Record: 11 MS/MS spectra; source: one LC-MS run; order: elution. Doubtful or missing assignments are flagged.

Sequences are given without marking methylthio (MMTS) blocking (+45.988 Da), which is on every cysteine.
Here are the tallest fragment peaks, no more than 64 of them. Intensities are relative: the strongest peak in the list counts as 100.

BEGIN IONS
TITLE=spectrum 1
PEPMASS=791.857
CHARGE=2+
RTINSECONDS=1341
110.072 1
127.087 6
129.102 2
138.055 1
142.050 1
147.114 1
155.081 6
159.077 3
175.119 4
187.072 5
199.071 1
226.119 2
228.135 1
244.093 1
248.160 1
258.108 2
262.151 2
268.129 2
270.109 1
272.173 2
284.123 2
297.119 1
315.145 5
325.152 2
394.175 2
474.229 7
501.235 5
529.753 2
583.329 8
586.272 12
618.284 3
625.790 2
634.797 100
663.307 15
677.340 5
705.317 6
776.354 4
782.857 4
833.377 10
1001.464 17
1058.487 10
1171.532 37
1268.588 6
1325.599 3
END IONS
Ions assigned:
m/z 127.087: internal GP-CO
m/z 155.081: internal GP
m/z 159.077: a2
m/z 175.119: y1
m/z 187.072: b2
m/z 226.119: internal AGP
m/z 258.108: b3
m/z 268.129: internal GPP[Oxidation]
m/z 297.119: b4-H2O
m/z 325.152: internal GPP[Oxidation]G
m/z 394.175: b5-H2O
m/z 474.229: y4
m/z 501.235: y11 2+
m/z 586.272: y13 2+
m/z 618.284: y6
m/z 625.790: y14-H2O 2+
m/z 634.797: y14 2+
m/z 663.307: y15 2+
m/z 705.317: y7
m/z 776.354: y8
m/z 782.857: prec-H2O 2+
m/z 833.377: y9
m/z 1001.464: y11
m/z 1058.487: y12
m/z 1171.532: y13
m/z 1268.588: y14
m/z 1325.599: y15
Peptide matches:
  GEAGPP[Oxidation]GPAGASGSP[Oxidation]GER - 75%

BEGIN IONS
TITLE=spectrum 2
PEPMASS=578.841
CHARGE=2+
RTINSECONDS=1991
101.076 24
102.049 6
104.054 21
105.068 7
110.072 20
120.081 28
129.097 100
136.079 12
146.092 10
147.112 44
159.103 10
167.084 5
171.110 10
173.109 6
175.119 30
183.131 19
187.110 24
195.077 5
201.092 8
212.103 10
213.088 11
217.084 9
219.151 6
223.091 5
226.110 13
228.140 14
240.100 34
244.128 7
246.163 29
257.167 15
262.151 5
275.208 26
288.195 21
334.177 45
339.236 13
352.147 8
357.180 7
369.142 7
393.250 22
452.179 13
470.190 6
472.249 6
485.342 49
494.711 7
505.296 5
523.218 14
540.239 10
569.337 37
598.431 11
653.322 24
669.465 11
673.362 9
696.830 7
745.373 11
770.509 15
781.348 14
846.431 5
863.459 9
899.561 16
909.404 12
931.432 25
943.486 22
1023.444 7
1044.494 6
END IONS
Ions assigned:
m/z 147.112: y1
m/z 240.100: b2-NH3
m/z 275.208: y2
m/z 339.236: internal PIK
m/z 369.142: b3-NH3
m/z 470.190: b4-NH3
m/z 485.342: y4
m/z 505.296: b9 2+
m/z 540.239: b5-H2O
m/z 569.337: prec-H2O 2+
m/z 598.431: y5
m/z 653.322: b6-H2O
m/z 669.465: y6
m/z 770.509: y7
m/z 863.459: b8-H2O
m/z 899.561: y8
Peptide matches:
  QQETALPIKK via the M+1 peak - 99%
Theoretical neutral mass: 1154.6659 Da
Bond coverage: 7 of 9
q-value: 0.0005
Taxon: Gallus gallus
Residues whose order the peaks leave open: P7-I8

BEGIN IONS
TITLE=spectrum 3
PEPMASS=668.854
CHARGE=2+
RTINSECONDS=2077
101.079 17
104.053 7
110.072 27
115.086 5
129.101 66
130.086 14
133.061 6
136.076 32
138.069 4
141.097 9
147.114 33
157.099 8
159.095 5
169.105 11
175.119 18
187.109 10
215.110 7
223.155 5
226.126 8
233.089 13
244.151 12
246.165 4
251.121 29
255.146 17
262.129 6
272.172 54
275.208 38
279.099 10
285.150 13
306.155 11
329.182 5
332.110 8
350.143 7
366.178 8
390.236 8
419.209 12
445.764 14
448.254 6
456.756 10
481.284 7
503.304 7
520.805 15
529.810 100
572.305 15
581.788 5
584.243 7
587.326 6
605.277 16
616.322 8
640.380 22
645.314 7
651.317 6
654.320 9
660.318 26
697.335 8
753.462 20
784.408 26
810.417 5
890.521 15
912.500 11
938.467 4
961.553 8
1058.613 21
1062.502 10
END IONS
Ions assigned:
m/z 110.072: imm H
m/z 129.101: y1-H2O
m/z 130.086: y1-NH3
m/z 136.076: imm Y
m/z 147.114: y1
m/z 275.208: y2
m/z 279.099: b2
m/z 306.155: internal PAH
m/z 366.178: internal HLD
m/z 390.236: y3
m/z 445.764: y7 2+
m/z 481.284: y8 2+
m/z 520.805: y9-H2O 2+
m/z 529.810: y9 2+
m/z 584.243: b5
m/z 587.326: y10 2+
m/z 640.380: y5
m/z 697.335: b6
m/z 753.462: y6
m/z 890.521: y7
m/z 961.553: y8
m/z 1058.613: y9
m/z 1062.502: b9
Peptide matches:
  YDPAHLHLDKK - 99%
Theoretical neutral mass: 1335.6935 Da
Bond coverage: 9 of 10
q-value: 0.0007
Taxon: Gallus gallus
Termini: one end was not made by the enzyme
Residues whose order the peaks leave open: H7-L8

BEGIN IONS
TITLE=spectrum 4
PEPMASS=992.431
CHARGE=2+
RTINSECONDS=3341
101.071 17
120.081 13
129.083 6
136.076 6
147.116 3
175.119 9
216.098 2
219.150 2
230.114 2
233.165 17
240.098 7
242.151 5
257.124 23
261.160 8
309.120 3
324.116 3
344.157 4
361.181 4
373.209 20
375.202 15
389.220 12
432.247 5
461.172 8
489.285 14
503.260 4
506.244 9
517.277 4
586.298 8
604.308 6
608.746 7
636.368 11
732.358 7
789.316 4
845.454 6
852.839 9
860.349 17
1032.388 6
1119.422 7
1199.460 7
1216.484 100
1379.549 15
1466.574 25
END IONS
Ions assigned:
m/z 101.071: imm Q
m/z 120.081: imm F
m/z 136.076: imm Y
m/z 175.119: y1
m/z 216.098: internal QS
m/z 233.165: a2
m/z 242.151: internal IQ
m/z 257.124: internal QQ
m/z 261.160: b2
m/z 324.116: y2
m/z 344.157: internal QQS
m/z 389.220: b3
m/z 461.172: y3
m/z 489.285: a4
m/z 517.277: b4
m/z 586.298: b5-H2O
m/z 604.308: b5
m/z 608.746: y11 2+
m/z 789.316: y6
m/z 852.839: y15-H2O 2+
m/z 860.349: y7
m/z 1119.422: y10
m/z 1199.460: y11-NH3
m/z 1216.484: y11
m/z 1379.549: y12
m/z 1466.574: y13
Peptide matches:
  FIQQSYPSGDAQAEHCR via the M+1 peak - 99%
Theoretical neutral mass: 1981.8411 Da
Bond coverage: 11 of 16
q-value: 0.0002
Taxon: Gallus gallus
Residues whose order the peaks leave open: F1-I2, S8-D10, Q12-E14

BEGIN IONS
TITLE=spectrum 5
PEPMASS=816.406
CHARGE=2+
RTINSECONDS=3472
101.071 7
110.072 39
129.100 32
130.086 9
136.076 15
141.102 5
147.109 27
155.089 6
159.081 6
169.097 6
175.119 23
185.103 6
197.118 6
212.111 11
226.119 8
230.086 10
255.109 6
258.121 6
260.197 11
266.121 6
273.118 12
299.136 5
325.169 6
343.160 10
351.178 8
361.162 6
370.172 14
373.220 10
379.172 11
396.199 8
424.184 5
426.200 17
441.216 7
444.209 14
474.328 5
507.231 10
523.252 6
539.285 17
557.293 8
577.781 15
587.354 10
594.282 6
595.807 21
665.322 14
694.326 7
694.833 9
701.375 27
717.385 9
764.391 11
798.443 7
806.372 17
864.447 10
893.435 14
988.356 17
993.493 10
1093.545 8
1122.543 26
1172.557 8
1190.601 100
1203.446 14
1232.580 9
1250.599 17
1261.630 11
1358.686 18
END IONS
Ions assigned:
m/z 175.119: y1
m/z 255.109: b3-H2O
m/z 273.118: b3
m/z 299.136: internal SNP
m/z 370.172: b4
m/z 424.184: b5-NH3
m/z 441.216: b5
m/z 523.252: y5
m/z 594.282: y6
m/z 595.807: y12 2+
m/z 665.322: y7
m/z 764.391: y8
m/z 893.435: y9
m/z 1093.545: y11
m/z 1190.601: y12
m/z 1261.630: y13
m/z 1358.686: y14
Peptide matches:
  ASNPAPSLEVAASSSSR via the M+1 peak - 99%
Theoretical neutral mass: 1629.7958 Da
Bond coverage: 10 of 16
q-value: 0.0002
Taxon: Gallus gallus
Residues whose order the peaks leave open: A1-N3, S7-L8

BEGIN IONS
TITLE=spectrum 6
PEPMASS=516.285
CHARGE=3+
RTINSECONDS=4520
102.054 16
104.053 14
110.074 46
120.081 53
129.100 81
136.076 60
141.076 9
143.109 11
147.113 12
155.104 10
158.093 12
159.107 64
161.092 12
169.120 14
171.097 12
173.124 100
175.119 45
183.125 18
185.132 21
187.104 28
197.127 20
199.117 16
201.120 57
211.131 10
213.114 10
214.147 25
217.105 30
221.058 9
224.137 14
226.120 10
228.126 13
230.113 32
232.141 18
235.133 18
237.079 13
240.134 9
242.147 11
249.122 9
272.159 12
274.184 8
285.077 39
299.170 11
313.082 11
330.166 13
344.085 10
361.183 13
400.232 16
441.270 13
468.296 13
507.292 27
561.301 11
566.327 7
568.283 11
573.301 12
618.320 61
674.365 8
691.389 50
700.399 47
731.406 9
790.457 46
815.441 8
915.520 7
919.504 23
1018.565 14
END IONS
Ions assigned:
m/z 102.054: imm E
m/z 120.081: imm F
m/z 158.093: y1-NH3
m/z 175.119: y1
m/z 211.131: b4-H2O 2+
m/z 232.141: y2
m/z 299.170: b6 2+
m/z 361.183: y3
m/z 561.301: y5
m/z 618.320: y6
m/z 731.406: y7
m/z 815.441: b8
Peptide matches:
  VNKPTGFALGSIEGR via the M+1 peak - 99%
Theoretical neutral mass: 1544.8311 Da
Bond coverage: 7 of 14
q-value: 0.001
Taxon: Gallus gallus
Residues whose order the peaks leave open: V1-G6, F7-A8, S11-I12

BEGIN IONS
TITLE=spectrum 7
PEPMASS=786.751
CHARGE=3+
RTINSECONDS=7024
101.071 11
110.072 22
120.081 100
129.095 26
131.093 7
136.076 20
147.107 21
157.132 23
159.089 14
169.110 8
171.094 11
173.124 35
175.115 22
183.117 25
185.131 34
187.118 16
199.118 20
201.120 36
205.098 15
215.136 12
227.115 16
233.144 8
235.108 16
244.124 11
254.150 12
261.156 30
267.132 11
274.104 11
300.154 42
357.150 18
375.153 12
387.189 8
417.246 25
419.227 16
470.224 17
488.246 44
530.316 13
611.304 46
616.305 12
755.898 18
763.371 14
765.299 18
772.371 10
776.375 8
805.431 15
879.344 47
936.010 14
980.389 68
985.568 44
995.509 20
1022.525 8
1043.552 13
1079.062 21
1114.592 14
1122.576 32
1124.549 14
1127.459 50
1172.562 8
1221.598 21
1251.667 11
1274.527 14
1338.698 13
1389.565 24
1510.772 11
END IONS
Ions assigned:
m/z 110.072: imm H
m/z 120.081: imm F
m/z 201.120: b2
m/z 254.150: b3-H2O
m/z 261.156: y2
m/z 274.104: internal SAD
m/z 375.153: internal SADT
m/z 387.189: b4
m/z 417.246: y4
m/z 419.227: internal FVTA
m/z 470.224: b5-H2O
m/z 755.898: y15 2+
m/z 805.431: y16 2+
m/z 985.568: y10
m/z 1043.552: y20 2+
m/z 1079.062: y21 2+
m/z 1122.576: y22 2+
m/z 1251.667: y12
m/z 1338.698: y13
m/z 1510.772: y15
Peptide matches:
  ISADTIFVTASHEPTSGIIGVNK via the M+1 peak - 99%
Theoretical neutral mass: 2356.2274 Da
Bond coverage: 11 of 22
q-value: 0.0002
Taxon: Gallus gallus
Residues whose order the peaks leave open: T5-F7, T9-A10, H12-E13, P14-I19, G20-V21, N22-K23

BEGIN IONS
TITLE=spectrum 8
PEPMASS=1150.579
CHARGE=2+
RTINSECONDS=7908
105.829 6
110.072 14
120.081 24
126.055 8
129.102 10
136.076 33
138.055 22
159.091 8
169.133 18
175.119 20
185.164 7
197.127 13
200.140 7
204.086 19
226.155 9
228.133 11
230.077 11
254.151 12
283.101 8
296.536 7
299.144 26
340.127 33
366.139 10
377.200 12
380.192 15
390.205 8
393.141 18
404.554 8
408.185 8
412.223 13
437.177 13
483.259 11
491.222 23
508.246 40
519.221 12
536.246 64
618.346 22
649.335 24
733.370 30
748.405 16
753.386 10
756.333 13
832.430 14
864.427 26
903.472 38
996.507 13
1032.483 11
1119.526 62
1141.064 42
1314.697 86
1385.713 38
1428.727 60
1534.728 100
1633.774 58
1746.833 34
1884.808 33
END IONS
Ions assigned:
m/z 129.102: y1-H2O
m/z 169.133: internal PV-CO
m/z 197.127: internal PV
m/z 200.140: internal NI-CO
m/z 228.133: internal NI
m/z 254.151: internal GPV
m/z 283.101: b3-NH3
m/z 340.127: b4-NH3
m/z 377.200: y3
m/z 437.177: b5-NH3
m/z 536.246: b6-NH3
m/z 618.346: y5
m/z 649.335: b7-NH3
m/z 733.370: y6
m/z 748.405: b8-NH3
m/z 832.430: y7
m/z 903.472: y8
m/z 1141.064: prec-H2O 2+
m/z 1314.697: y12
m/z 1385.713: y13
m/z 1534.728: y14
m/z 1633.774: y15
m/z 1746.833: y16
Peptide matches:
  QGNGPVLVCAPSNIAVDQLTEK via the M+1 peak - 85%
Theoretical neutral mass: 2298.1348 Da
Bond coverage: 10 of 21
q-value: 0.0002
Taxon: Gallus gallus
Residues whose order the peaks leave open: Q1-V6, P11-I14, Q18-L19, T20-K22

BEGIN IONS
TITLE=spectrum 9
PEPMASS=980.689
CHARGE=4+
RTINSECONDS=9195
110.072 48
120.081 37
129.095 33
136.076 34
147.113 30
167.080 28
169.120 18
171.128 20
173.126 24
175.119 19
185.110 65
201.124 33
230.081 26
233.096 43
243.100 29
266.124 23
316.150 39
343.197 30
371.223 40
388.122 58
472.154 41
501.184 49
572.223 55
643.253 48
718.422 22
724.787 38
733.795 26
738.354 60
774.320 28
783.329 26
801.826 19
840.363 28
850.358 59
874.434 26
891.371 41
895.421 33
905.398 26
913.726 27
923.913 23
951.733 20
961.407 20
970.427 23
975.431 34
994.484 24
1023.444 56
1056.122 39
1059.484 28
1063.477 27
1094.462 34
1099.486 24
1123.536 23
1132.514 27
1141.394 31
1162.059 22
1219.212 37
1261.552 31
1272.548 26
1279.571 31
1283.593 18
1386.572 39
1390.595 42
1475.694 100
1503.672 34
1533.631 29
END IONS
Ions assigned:
m/z 110.072: imm H
m/z 136.076: imm Y
m/z 147.113: y1
m/z 233.096: a2
m/z 266.124: internal AGH
m/z 316.150: internal SID
m/z 343.197: internal AASI
m/z 371.223: y3-NH3
m/z 472.154: b5-H2O
m/z 724.787: b14-H2O 2+
m/z 733.795: b14 2+
m/z 774.320: b15-H2O 2+
m/z 783.329: b15 2+
m/z 874.434: y7
m/z 891.371: b17-H2O 2+
m/z 923.913: y15 2+
m/z 975.431: prec-H2O 4+
m/z 1059.484: y18 2+
m/z 1132.514: y9
m/z 1261.552: y10
m/z 1283.593: y22 2+
m/z 1390.595: y11
m/z 1503.672: y12
Peptide matches:
  EMGDGLQSAGHHMDVYAASIDDILEEEEHYADQLK via the M+3 peak - 90%
Theoretical neutral mass: 3915.7204 Da
Bond coverage: 11 of 34
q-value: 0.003
Taxon: Gallus gallus
Residues whose order the peaks leave open: E1-M13, Y16-A17, A18-I20, D21-I23, H29-L34

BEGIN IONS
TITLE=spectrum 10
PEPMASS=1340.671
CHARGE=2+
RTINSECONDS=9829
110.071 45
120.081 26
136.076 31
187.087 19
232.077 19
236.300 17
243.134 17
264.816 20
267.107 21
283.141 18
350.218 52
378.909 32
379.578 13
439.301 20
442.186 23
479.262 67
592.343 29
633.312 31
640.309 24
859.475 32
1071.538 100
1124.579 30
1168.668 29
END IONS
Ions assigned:
m/z 110.071: imm H
m/z 243.134: internal EI
m/z 267.107: internal HE
m/z 350.218: b3
m/z 479.262: b4
m/z 592.343: b5
m/z 633.312: y5
m/z 859.475: y7
m/z 1071.538: y9
Peptide matches:
  LVHEITMELDVNDVPDLLEDELK via the M+1 peak - 45%
  LVHEITMELDVN[Deamidated]DVPDLLEDELK - 40%

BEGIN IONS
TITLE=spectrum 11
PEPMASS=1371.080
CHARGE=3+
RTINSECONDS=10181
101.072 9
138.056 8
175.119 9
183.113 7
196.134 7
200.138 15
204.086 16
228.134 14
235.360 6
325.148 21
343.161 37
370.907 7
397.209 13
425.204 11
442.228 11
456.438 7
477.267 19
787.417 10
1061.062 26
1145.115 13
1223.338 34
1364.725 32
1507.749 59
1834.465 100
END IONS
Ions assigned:
m/z 101.072: a1
m/z 200.138: a2
m/z 228.134: b2
m/z 325.148: b3-H2O
m/z 343.161: b3
m/z 425.204: b4-NH3
m/z 442.228: b4
m/z 477.267: y5
m/z 1364.725: prec-NH3 3+
m/z 1507.749: y15
Peptide matches:
  QVDVPTLTGSFGILASHVPTLQVLKPGVVTVYAEDGTATK via the M+2 peak - 60%

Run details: The biological source of the sample is Gallus gallus. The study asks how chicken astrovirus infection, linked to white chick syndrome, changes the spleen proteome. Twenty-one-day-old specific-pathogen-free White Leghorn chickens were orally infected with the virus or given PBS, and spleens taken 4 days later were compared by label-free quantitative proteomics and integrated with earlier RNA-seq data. Conditions of this sample: strain: specific-pathogen-free White Leghorn; material: spleen; time: 4 days post-infection. Protease used: trypsin. Instrument of acquisition: Q Exactive.